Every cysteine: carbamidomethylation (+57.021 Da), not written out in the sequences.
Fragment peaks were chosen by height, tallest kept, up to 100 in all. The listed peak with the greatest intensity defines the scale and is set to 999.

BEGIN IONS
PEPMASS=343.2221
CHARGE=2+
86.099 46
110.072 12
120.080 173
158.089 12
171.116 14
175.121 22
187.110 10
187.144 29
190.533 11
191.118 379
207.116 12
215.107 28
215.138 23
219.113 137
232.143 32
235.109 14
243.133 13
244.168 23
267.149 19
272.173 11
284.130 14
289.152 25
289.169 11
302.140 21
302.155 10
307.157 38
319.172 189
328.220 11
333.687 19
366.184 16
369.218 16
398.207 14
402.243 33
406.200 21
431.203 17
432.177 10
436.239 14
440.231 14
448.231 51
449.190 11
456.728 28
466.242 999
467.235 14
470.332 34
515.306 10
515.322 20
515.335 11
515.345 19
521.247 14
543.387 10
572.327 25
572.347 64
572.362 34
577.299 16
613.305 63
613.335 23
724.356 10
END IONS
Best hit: IGLGLGR (very likely, 90%)
Modified residues: none; Calculated mass: 684.4283 Da; Precursor mass error: +2.0 ppm; Intensity explained: 7%; Backbone bonds with an ion: 5 of 6; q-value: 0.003; Protein match: V-type proton ATPase 116 kDa subunit a 3 (TCIRG1, Q13488); Residues: 758-764; Neutral mass: 684.430 Da; Order taken from the database: G4-L5
Peak annotations: 572.347 y6 | 86.099 immonium L/I | 402.243 y4 | 232.143 y2 | 175.121 y1 | 171.116 b2 | 515.335 y5

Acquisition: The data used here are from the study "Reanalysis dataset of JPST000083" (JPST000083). Taxonomy: Homo sapiens. The sample: strain: 414C2 induced pluripotent stem cell line; material: cells. Cleaved with trypsin. Spectra from TripleTOF 5600.